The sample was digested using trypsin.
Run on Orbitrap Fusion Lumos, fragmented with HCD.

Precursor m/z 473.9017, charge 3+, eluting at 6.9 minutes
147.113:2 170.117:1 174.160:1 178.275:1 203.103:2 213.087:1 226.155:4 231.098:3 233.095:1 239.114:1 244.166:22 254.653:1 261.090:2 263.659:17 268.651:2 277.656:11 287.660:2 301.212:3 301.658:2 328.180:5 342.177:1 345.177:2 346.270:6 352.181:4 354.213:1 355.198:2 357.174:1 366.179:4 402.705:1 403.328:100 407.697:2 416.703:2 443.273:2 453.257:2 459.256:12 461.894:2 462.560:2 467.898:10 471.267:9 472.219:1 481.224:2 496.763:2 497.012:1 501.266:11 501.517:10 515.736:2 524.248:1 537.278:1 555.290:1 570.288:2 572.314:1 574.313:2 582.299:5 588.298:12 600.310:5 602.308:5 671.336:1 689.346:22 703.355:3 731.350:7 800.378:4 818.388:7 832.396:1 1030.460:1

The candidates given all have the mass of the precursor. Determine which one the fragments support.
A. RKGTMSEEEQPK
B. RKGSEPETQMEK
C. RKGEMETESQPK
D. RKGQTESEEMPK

Answer: C
Matched b and y ions by option: 6 for A, 2 for B, 15 for C and 2 for D.

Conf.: 0.99
Assigned peaks:
y_1 147.113
y_2-H2O 226.155
y_2 244.166
b_5^2 301.658
y_6^2 345.177
y_3-H2O 354.213
y_3-NH3 355.198
b_6-H2O^2 357.174
b_6^2 366.179
b_7-H2O^2 407.697
b_7^2 416.703
a_4 443.273
b_4-H2O 453.257
y_4 459.256
precursor-H2O^3 467.898
b_4 471.267
b_8-H2O^2 472.219
b_8^2 481.224
b_9-H2O^2 515.736
y_5-H2O 570.288
a_5 574.313
y_5 588.298
b_5 602.308
y_6-H2O 671.336
y_6 689.346
a_6 703.355
b_6 731.350
y_7-H2O 800.378
y_7 818.388
b_7 832.396
b_9-H2O 1030.460